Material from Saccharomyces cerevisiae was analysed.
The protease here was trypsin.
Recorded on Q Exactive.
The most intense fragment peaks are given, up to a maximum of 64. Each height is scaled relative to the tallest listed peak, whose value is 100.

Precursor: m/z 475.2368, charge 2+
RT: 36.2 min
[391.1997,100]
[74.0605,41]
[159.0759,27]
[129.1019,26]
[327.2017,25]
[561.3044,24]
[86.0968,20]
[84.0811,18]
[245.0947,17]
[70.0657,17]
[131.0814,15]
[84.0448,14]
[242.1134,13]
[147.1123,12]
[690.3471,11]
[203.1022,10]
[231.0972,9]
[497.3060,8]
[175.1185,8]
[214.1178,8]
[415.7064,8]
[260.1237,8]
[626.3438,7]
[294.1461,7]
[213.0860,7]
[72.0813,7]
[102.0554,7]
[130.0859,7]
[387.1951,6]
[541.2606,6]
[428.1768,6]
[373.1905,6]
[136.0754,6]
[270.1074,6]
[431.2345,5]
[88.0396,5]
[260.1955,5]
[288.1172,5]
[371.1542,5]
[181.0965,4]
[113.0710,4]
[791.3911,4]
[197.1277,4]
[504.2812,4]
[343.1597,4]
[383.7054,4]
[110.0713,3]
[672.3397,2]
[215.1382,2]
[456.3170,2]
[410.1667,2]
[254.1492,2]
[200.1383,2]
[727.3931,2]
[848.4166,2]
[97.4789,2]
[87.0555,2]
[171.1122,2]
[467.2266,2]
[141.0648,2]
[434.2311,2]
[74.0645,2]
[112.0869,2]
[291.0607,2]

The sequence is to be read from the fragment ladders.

For precursor m/z 475.2368 and charge 2+: neutral mass 948.459 Da.

y fragments, read from the C-terminus, starting with one water and one proton (19.018):
y1 147.1123: +128.0945 = K
y2 294.1461: +147.0338 = M(+15.99)
y3 391.1997: +97.0536 = P
y4 504.2812: +113.0815 = L/I
y5 561.3044: +57.0232 = G
y6 690.3471: +129.0427 = E
y7 791.3911: +101.0440 = T
y8 848.4166: +57.0255 = G
MH+ - last y ion: 101.05 = T

b ladder (N-terminus first), start = proton (1.007):
b2 159.0759: +158.0686 = perhaps A + S, or G + T (order unknown)
b3 260.1237: +101.0478 = T

The peptide comes out as TGTEGIPM[+15.9949]K, calculated mass 948.459 Da. The mass differences alone cannot distinguish L from I.

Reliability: 99%
Fragment assignments: y3 (391.1997), a1 (74.0605), b2 (159.0759), y1-H2O (129.1019), y3-CH4SO (327.2017), y5 (561.3044), imm L/I (86.0968), imm K-NH3 (84.0811), internal PM[+15.9949] (245.0947), imm P (70.0657), a2 (131.0814), imm E-H2O (84.0448), b3-H2O (242.1134), y1 (147.1123), y6 (690.3471), internal TE-CO (203.1022), internal TE (231.0972), y5-CH4SO (497.3060), y8-H2O²⁺ (415.7064), b3 (260.1237), y2 (294.1461), internal TE-H2O (213.0860), imm E (102.0554), y1-NH3 (130.0859), y7-H2O²⁺ (387.1951), b6-H2O (541.2606), b5-H2O (428.1768), y3-H2O (373.1905), internal GTE-H2O (270.1074), internal GTE (288.1172), b4-H2O (371.1542), y7 (791.3911), y4 (504.2812), y6-H2O (672.3397), y7-CH4SO (727.3931), y8 (848.4166), internal GI (171.1122), b2-H2O (141.0648)